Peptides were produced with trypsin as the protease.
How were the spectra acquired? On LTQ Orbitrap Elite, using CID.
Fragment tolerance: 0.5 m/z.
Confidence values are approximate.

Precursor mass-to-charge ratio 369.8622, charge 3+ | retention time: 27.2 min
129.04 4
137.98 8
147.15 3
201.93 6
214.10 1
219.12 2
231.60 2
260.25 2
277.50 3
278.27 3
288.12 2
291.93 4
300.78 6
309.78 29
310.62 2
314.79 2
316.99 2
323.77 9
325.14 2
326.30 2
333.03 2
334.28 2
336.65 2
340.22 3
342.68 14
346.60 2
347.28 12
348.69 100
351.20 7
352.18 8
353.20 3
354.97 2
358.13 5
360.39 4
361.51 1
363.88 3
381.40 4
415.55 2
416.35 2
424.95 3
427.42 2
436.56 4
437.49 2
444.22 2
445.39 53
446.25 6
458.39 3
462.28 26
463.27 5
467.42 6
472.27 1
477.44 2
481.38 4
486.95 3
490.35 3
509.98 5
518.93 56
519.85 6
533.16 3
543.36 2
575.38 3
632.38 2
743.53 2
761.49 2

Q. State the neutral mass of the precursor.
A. The neutral mass is 1106.565 Da, from (m/z − 1.00728) × 3.

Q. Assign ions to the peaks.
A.
- y9++, 518.93
- y8++, 445.39
- y4, 462.28
- y3 or b3, 347.28
- b6++, 323.77
- y4 M+1, 463.27
- b9++, 481.38
- b5, 533.16
- y1, 147.15
- y5, 575.38
- y6, 632.38
- b2, 219.12

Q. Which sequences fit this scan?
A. AM(ox)KEGLDSLK
Estimated confidence: 0.99
Next best: none